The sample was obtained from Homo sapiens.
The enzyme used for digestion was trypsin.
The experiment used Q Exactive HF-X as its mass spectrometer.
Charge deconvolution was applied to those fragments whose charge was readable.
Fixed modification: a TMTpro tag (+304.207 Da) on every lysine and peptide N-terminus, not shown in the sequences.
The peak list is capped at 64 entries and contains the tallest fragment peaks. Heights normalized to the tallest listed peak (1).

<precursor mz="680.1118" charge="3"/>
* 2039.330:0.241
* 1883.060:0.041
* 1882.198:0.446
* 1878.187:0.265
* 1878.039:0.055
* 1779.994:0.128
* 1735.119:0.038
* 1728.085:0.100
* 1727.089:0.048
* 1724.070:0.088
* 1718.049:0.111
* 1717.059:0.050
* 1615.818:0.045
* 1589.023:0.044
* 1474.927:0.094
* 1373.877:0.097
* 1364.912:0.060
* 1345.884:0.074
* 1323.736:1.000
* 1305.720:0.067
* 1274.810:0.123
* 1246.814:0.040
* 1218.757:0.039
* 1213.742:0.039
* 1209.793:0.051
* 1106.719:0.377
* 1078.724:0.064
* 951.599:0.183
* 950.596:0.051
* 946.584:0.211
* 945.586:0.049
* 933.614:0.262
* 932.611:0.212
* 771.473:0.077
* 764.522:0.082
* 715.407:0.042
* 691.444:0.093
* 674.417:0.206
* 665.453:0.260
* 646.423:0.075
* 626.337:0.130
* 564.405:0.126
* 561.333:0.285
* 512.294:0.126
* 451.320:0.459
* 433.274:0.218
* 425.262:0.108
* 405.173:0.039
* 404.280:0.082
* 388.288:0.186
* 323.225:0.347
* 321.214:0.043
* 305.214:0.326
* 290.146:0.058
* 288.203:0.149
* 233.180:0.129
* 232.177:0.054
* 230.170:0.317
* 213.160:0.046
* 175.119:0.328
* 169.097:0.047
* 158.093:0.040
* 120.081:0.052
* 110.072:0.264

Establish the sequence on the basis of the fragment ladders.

Precursor at m/z 680.1118 and 3+, hence neutral mass 2037.314 Da.

From a start of water plus a proton (19.018), the y ions read from the C-terminal end:
y1 451.320: +432.302 = K(+304.21)
y2 564.405: +113.085 = L/I
y3 665.453: +101.048 = T
y4 764.522: +99.069 = V
y6 932.611: +168.089 = a gap that could be A + P
y7 1364.912: +432.301 = K(+304.21)
MH+ minus the last y ion: 673.41 = a stretch of undetermined residues

Series: b; read from: N-terminus; start: a proton (1.007):
b1 433.274: +432.267 = Q with the terminal +304.21
b2 561.333: +128.059 = Q
b3 674.417: +113.084 = L/I
b4 1106.719: +432.302 = K(+304.21)
b6 1274.810: +168.091 = a gap that could be A + P
b7 1373.877: +99.067 = V
b8 1474.927: +101.050 = T
Subtract the last b ion from the whole peptide (MH+, less water): 545.38 = a gap that could be K(+304.21) + L/I

Result: QQLK(168.091 Da)VTLK, incomplete where a mass is shown. Read L as L or I.

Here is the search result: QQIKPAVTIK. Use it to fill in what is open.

The gap of 168.091 is PA, calculated 168.090.
The peptide's calculated mass is 2037.313 Da.

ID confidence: 99%
Identified fragments: 451.320 y1 | 1106.719 b4 | 305.214 intact tag | 561.333 b2 | 665.453 y3 | 433.274 b1 | 932.611 y6 | 674.417 b3 | 564.405 y2 | 1274.810 b6 | 1373.877 b7 | 1474.927 b8 | 764.522 y4 | 646.423 a3 | 1345.884 a7 | 1078.724 a4 | 1364.912 y7 | 1589.023 y9-NH3 | 1246.814 a6